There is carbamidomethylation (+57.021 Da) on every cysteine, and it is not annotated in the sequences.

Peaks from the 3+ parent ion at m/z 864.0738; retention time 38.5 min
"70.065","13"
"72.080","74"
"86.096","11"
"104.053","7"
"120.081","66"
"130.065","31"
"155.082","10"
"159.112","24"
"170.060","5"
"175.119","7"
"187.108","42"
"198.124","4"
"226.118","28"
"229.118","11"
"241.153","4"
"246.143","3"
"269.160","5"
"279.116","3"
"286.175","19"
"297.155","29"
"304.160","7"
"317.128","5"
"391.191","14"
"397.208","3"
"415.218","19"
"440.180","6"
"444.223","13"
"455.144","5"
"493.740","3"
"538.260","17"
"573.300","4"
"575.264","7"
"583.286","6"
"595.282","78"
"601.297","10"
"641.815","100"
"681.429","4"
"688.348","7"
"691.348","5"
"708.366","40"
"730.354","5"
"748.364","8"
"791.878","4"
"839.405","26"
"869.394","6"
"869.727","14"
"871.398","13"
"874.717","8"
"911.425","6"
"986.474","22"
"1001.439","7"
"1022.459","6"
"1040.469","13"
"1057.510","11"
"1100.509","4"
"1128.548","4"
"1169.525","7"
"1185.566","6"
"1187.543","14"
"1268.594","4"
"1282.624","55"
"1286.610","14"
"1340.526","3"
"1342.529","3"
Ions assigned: none made
Putative peptide: no peptide assigned
Measured neutral mass: 2589.200 Da

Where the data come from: Enzyme used for proteolysis: trypsin. MS2 fragmentation method: CID.